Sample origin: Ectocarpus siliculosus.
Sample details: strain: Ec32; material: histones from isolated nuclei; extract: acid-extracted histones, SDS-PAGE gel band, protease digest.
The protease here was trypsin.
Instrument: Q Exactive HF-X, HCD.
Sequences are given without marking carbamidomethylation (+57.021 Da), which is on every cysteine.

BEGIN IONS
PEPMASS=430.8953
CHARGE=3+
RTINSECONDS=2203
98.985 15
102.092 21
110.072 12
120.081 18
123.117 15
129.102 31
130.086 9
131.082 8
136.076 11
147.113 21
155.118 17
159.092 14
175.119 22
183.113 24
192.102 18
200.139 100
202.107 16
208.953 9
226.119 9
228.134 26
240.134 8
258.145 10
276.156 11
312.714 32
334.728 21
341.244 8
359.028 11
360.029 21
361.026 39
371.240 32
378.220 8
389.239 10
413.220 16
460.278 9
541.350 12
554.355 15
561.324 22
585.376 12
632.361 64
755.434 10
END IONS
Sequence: GSWQHGGPIPVR (55%); or LTCATAGLLNEK (15%)
More than one peptide fits the precursor and some of the fragments.
Peaks accounted for (best match): 110.07 [immonium H] | 159.09 [immonium W] | 175.12 [y1] | 371.24 [y3]